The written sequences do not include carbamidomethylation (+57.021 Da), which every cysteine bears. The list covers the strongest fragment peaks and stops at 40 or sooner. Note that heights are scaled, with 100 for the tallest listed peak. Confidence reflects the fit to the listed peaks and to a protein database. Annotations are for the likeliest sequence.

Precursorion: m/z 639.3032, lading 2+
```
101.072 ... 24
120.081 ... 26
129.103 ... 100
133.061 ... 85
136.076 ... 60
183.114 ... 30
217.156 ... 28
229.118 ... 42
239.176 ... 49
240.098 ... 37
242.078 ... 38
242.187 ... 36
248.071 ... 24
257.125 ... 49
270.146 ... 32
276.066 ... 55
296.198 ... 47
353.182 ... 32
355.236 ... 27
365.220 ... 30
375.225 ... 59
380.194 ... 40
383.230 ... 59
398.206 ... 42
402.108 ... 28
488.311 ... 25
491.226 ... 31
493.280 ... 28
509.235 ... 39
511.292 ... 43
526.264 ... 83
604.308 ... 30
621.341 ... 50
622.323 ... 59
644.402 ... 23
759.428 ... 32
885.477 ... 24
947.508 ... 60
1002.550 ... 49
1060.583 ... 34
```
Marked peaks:
y3 +KEV	375.225
y4 +I	488.311
y6 +GV	644.402
y7 +D	759.428
y10 +GSV	1002.550
b2 +DC	276.066
y2-H2O	229.118
b4-H2O	402.108
a2	248.071
Rank 1: DCGSVDGVIKEV
Confidence: high, 85%
PTMs: only the fixed ones
Chemical formula: C52H88N14O21S
Calculated mass: 1276.5969 Da
Protein: NPC intracellular cholesterol transporter 2 (NPC2, P61916)
Neutral mass: 1276.592 Da
Cleavage: one end was not made by the enzyme

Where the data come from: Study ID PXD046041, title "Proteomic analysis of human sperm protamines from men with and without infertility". In terms of species, the sample is from Homo sapiens. Experimental condition: material: sperm; extract: acid-extracted protamines, gel bands of protamine 1 and 2. Digestion protease: trypsin. Run on Orbitrap Fusion Lumos.